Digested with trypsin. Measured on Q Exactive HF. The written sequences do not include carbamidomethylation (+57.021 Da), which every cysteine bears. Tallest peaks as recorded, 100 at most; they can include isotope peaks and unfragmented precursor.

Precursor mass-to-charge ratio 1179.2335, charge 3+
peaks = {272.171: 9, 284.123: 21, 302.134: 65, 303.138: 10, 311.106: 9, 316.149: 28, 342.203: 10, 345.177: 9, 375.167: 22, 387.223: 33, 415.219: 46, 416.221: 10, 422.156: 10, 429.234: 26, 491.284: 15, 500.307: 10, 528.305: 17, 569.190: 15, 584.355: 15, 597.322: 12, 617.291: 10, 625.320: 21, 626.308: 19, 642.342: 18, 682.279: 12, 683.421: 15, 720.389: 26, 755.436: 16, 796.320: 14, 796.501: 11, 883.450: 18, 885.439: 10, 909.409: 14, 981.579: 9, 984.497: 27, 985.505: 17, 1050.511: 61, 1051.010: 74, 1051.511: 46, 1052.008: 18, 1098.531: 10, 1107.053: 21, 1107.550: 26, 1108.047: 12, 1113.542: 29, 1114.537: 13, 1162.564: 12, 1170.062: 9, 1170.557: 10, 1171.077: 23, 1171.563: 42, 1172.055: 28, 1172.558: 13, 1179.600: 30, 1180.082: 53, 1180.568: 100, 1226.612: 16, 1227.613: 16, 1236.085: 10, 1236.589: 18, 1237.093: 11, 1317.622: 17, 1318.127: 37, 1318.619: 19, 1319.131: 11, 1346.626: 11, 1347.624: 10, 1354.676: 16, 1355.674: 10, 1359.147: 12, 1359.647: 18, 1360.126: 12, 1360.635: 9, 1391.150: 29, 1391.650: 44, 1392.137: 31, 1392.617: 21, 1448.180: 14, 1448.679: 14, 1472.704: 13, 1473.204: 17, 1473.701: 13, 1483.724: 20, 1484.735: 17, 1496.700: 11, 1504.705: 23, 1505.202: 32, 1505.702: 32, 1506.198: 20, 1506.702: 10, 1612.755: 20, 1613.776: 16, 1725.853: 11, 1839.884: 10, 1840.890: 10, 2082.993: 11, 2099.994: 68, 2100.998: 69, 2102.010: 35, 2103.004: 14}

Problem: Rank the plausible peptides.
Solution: VSDLINIM(+15.99)YEELPYNLEEQLETYTQKESK
Confidence: 90%

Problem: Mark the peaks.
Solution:
491.284	y4+
720.389	y6+
883.450	y7+
984.497	y8+
1113.542	y9+
1226.612	y10+
1354.676	y11+
1483.724	y12+
1612.755	y13+
1725.853	y14+
1839.884	y15+
2099.994	y17+
1050.511	y17++
1107.053	y18++
1171.563	y19++
1236.085	y20++
1317.622	y21++
1391.150	y22++
1504.705	y24++
302.134	b3+
415.219	b4+
528.305	b5+
642.342	b6+
755.436	b7+
345.177	y3-H2O+
2082.993	y17-NH3+
1098.531	y18-NH3++
1162.564	y19-H2O++
1359.147	y22-CH4SO++
1472.704	y24-CH4SO++
284.123	b3-H2O+
625.320	b6-NH3+
885.439	b8-NH3+
387.223	a4+
500.307	a5+
311.106	int(M(+15.99)Y)
316.149	int(SDL)
342.203	int(DLI)
375.167	int(NIM(+15.99))
422.156	int(YEE)
429.234	int(SDLI)
569.190	int(M(+15.99)YEE)
617.291	int(PYNLE)
303.138	b3+ isotope
416.221	b4+ isotope
985.505	y8+ isotope
1051.010	y17++ isotope
1051.511	y17++ 2nd isotope
1052.008	y17++ 3rd isotope
1107.550	y18++ isotope
1108.047	y18++ 2nd isotope
1114.537	y9+ isotope
1172.055	y19++ isotope
1172.558	y19++ 2nd isotope
1227.613	y10+ isotope
1236.589	y20++ isotope
1237.093	y20++ 2nd isotope
1318.127	y21++ isotope
1318.619	y21++ 2nd isotope
1319.131	y21++ 3rd isotope
1355.674	y11+ isotope
1359.647	y22-CH4SO++ isotope
1391.650	y22++ isotope
1473.204	y24-CH4SO++ isotope
1473.701	y24-CH4SO++ 2nd isotope
1484.735	y12+ isotope
1505.202	y24++ isotope
1505.702	y24++ 2nd isotope
1506.198	y24++ 3rd isotope
1840.890	y15+ isotope
2100.998	y17+ isotope
2102.010	y17+ 2nd isotope
2103.004	y17+ 3rd isotope

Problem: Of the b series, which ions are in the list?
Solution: b3, b4, b5, b6 and b7.

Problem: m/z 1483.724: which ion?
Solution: m/z 1483.724 is y12+: the last 12 residues (EQLETYTQKESK), charge 1+.

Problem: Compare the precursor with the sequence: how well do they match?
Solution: The calculated m/z comes out at 1179.2394, for an error of -5.0 ppm.

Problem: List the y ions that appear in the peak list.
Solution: y4, y6, y7, y8, y9, y10, y11, y12, y13, y14, y15, y17, y18, y19, y20, y21, y22 and y24.